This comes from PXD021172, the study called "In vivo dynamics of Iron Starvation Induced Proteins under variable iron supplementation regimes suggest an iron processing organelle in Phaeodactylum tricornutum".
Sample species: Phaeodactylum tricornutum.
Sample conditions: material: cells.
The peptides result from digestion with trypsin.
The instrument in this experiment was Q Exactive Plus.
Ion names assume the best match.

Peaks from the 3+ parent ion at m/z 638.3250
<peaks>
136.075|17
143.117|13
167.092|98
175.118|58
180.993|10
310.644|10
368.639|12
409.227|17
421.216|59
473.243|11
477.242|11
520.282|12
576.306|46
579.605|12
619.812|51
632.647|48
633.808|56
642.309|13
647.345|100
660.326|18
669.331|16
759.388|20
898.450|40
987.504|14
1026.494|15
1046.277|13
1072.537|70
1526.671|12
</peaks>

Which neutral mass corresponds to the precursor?
Applying (m/z − 1.00728) × 3 yields 1911.953 Da.

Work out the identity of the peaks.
{"175.12": "y1", "421.22": "y7++", "477.24": "y4", "576.31": "y5", "632.65": "precursor-NH3+++", "633.81": "b12++", "642.31": "b6-H2O", "647.35": "y6", "660.33": "b6", "669.33": "b13++", "759.39": "b7", "898.45": "y8", "1026.49": "y10", "1072.54": "b11"}

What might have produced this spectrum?
SRLESSVQGAGH[Carbamidomethyl]AVSNTR
Conf.: probable, 90%

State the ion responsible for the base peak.
The ion observed at m/z 647.345 is y6. It represents the last 6 residues (AVSNTR), charge 1+.

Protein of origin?
Peptidase M16C associated domain-containing protein (PHATRDRAFT_232, B7FSD7), residues 678 to 695.

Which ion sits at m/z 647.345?
m/z 647.345, ion y6, the last 6 residues (AVSNTR), charge 1+.